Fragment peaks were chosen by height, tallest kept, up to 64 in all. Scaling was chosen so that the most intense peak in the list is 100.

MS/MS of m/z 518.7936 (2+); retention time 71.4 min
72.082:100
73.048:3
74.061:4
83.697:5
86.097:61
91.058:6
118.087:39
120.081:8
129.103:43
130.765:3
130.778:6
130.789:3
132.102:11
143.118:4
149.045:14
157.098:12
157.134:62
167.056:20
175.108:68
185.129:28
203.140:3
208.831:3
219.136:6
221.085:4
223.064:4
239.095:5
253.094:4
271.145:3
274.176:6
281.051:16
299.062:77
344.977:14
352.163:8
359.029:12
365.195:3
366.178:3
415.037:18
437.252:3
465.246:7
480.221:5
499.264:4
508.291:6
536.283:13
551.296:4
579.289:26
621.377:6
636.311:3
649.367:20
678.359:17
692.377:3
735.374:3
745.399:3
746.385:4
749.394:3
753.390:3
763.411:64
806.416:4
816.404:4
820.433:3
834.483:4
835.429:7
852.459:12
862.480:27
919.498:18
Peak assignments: 118.087 (y_1 +V), 175.108 (y_2 +G), 274.176 (y_3 +V), 753.390 (y_7), 852.459 (y_8 +V), 185.129 (b_2 +AL), 536.283 (b_5 +VDH), 649.367 (b_6 +L), 763.411 (b_7 +N), 862.480 (b_8 +V), 919.498 (b_9 +G), 157.098 (y_2-H2O), 735.374 (y_7-H2O), 835.429 (y_8-NH3), 745.399 (b_7-H2O), 746.385 (b_7-NH3), 157.134 (a_2), 508.291 (a_5), 621.377 (a_6), 834.483 (a_8), 253.094 (internal-DH), 352.163 (internal-VDH), 365.195 (internal-HLN), 366.178 (internal-DHL), 465.246 (internal-LVDH), 480.221 (internal-DHLN), 72.082 (imm V), 86.097 (imm L/I)
Top hit: ALVDHLNVGV [99%]
PTMs: none; Matched intensity: 62%; Cleavages seen: 7 of 9

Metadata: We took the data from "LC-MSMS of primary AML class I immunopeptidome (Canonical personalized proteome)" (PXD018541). organism=Homo sapiens. Experimental condition: material: leukemic blasts; clinical group: acute myeloid leukemia; extract: MHC class I peptides. Was there a digestion step? No, the peptides were measured without protease treatment. Which instrument? Q Exactive HF.